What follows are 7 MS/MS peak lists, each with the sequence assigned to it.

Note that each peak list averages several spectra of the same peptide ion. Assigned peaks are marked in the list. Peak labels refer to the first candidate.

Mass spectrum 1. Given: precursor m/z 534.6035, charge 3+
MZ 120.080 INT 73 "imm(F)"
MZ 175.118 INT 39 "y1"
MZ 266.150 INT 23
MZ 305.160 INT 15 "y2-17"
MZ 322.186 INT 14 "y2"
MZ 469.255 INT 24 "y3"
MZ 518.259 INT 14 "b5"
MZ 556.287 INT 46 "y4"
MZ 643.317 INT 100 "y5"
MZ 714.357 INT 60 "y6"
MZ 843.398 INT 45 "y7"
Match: FPSVSLQEASSFFR (0.99)
Formula: C74H108N18O22
Stretches of unproven order: F1-S5, L6-Q7

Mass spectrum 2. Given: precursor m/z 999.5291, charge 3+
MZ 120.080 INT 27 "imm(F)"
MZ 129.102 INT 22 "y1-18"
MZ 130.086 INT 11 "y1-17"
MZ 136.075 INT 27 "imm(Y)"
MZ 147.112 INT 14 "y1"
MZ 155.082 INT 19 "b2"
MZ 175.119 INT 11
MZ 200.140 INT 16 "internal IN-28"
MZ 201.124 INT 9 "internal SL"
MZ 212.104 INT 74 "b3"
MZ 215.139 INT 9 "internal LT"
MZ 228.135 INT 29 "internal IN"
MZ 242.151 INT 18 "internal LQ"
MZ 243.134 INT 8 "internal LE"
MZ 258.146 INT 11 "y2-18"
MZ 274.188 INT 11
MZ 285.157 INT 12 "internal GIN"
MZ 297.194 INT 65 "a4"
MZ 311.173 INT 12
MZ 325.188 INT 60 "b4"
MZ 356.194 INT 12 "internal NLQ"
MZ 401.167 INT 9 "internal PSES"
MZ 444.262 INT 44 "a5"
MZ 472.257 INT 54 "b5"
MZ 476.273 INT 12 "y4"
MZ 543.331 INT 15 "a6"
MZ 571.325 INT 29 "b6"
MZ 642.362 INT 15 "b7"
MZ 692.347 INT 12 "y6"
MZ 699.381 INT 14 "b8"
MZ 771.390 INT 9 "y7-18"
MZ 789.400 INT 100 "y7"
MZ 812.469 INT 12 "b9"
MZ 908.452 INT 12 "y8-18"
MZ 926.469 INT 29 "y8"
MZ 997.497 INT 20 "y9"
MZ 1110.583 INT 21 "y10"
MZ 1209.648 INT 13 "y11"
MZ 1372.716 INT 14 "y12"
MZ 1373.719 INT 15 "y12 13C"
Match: PGGLFVAGINLTENLQYVLAHPSESLEK (0.99)
Formula: C136H214N34O42
Protein match: PI-PLC X domain-containing protein 1 (PLCXD1, Q9NUJ7)
Stretches of unproven order: P1-G2, N10-Q16, S23-E24, S25-E27

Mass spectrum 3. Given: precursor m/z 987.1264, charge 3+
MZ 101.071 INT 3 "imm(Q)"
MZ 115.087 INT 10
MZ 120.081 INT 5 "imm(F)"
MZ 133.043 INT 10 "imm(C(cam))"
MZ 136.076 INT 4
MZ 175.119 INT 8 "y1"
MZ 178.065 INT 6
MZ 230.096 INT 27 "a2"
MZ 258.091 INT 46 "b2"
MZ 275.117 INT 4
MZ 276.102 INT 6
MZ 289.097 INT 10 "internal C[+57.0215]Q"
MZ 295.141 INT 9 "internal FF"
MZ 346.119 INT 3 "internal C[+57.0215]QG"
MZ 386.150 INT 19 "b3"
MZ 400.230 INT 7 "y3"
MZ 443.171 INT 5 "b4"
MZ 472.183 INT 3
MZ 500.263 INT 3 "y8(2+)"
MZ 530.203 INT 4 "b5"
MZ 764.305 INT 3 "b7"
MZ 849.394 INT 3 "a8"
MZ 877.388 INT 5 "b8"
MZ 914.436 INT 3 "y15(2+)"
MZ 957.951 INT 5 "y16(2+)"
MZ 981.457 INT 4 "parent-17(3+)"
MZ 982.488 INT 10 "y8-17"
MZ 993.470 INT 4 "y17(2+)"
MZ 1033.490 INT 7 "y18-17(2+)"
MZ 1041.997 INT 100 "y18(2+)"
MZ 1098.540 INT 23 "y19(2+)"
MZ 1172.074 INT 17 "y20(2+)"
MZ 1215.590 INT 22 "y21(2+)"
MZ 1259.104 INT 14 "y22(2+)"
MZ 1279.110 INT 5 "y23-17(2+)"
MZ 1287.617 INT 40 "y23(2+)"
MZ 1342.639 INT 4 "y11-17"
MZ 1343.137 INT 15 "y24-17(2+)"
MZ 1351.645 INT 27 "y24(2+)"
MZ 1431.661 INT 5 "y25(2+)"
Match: PC[+57.0215]QGSSFLPASFFSSSC[+57.0215]LPVSC[+57.0215]RPQR (0.99)
Formula: C127H195N37O39S3
Protein match: Keratin-associated protein 26-1 (KRTAP26-1, Q6PEX3)
Stretches of unproven order: F12-L18, P19-R23, P24-Q25

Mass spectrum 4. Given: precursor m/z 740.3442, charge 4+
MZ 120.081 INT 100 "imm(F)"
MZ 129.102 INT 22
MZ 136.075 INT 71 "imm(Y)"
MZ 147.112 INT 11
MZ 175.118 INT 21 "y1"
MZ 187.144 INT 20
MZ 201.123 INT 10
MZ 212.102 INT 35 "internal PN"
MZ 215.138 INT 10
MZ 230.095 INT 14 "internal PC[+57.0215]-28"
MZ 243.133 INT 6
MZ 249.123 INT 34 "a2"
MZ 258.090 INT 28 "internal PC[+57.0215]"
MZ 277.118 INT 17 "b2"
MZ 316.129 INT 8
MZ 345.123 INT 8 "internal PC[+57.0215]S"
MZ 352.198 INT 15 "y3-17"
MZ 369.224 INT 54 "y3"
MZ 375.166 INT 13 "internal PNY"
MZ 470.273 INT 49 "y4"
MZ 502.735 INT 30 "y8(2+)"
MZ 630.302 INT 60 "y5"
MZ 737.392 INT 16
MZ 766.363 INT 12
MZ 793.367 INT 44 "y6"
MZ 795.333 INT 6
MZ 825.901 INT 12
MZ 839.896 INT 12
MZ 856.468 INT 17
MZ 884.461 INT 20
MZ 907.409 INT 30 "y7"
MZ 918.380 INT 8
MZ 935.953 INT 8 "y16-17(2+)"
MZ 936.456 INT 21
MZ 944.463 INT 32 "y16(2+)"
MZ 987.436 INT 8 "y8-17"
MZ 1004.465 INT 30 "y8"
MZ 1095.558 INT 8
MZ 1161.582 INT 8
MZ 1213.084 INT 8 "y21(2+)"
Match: FEPC[+57.0215]SSSYLPLRPSEGFPNYC[+57.0215]TPPR (0.90)
Formula: C132H192N34O40S2
Protein match: Keratinocyte proline-rich protein (KPRP, Q5T749)
Stretches of unproven order: F1-E2, P3-C4, S5-L9, P10-F17

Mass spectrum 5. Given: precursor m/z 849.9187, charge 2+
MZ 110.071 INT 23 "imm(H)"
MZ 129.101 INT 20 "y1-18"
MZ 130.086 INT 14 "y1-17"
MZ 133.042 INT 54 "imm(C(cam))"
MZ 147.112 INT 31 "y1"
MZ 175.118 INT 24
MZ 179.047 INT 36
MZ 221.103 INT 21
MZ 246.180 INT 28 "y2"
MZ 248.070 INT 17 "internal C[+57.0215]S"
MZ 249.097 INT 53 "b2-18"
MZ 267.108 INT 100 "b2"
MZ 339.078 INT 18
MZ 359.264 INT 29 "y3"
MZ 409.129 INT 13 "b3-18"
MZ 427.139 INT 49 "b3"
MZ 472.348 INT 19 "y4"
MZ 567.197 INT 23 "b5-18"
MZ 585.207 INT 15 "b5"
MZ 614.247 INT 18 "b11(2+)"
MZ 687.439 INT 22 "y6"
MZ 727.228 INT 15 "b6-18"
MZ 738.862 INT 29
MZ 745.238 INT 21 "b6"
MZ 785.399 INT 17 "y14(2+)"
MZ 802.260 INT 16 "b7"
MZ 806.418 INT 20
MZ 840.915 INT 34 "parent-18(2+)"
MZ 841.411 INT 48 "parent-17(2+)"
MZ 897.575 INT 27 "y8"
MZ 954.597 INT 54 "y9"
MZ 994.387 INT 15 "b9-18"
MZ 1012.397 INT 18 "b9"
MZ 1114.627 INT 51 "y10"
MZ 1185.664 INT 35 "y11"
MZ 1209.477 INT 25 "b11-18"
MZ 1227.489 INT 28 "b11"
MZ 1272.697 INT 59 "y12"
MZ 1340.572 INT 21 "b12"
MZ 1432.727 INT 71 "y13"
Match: EHC[+57.0215]SAC[+57.0215]GPLSQILVK (0.99)
Formula: C71H119N21O23S2
Stretches of unproven order: P8-L9, S10-Q11

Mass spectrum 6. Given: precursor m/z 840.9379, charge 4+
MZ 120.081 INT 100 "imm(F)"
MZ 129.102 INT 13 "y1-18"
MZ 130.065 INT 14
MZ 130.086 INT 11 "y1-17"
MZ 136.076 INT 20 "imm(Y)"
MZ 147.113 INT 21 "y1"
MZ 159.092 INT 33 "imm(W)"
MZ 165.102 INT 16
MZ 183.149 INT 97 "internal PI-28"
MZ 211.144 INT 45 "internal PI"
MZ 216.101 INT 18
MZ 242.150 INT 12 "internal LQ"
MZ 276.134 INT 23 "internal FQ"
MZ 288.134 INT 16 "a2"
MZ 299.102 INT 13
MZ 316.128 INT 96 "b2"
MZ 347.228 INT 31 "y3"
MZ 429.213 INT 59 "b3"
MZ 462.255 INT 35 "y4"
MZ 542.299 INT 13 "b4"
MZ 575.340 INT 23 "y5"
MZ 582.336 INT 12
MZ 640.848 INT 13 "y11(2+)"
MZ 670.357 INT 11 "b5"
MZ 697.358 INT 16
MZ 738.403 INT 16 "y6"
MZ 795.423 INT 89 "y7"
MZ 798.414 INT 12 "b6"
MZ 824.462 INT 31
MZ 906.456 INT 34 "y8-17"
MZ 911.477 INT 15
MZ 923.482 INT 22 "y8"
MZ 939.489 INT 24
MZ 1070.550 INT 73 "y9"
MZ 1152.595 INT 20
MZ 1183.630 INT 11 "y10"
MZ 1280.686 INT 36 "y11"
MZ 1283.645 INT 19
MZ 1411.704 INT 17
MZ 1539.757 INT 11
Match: WELLQQMNVDTRPINLEPIFQGYIDSLK (0.99)
Formula: C153H238N38O45S
Stretches of unproven order: W1-E2, M7-E17, S26-L27

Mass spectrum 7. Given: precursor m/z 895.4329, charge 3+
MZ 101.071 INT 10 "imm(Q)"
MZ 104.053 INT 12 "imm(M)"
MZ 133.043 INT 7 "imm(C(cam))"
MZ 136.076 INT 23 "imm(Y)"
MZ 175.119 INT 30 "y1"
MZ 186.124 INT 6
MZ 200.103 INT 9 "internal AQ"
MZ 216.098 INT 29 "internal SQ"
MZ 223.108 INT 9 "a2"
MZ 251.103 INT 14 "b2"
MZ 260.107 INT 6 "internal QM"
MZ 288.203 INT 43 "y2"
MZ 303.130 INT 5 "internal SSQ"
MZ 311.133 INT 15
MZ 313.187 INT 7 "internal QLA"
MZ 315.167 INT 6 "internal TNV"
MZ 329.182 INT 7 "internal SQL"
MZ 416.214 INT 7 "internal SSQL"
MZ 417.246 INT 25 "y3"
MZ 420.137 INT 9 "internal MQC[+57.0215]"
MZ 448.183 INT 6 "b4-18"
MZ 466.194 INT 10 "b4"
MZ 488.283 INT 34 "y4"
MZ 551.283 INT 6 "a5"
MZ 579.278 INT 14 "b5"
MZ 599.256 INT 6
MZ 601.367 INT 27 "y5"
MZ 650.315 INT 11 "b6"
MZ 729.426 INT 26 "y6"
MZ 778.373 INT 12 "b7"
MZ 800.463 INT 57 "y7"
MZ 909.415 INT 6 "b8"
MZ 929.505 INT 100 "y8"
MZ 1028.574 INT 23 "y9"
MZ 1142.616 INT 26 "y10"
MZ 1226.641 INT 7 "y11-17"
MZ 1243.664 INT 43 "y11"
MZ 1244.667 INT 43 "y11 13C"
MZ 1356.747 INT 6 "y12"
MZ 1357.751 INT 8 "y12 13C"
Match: YSSQLAQMQC[+57.0215]MITNVEAQLAEIR (0.99)
Formula: C112H186N32O38S3
Stretches of unproven order: Y1-S2, S3-Q4, Q9-M11

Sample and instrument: Origin (species): Homo sapiens. Fragmentation: HCD.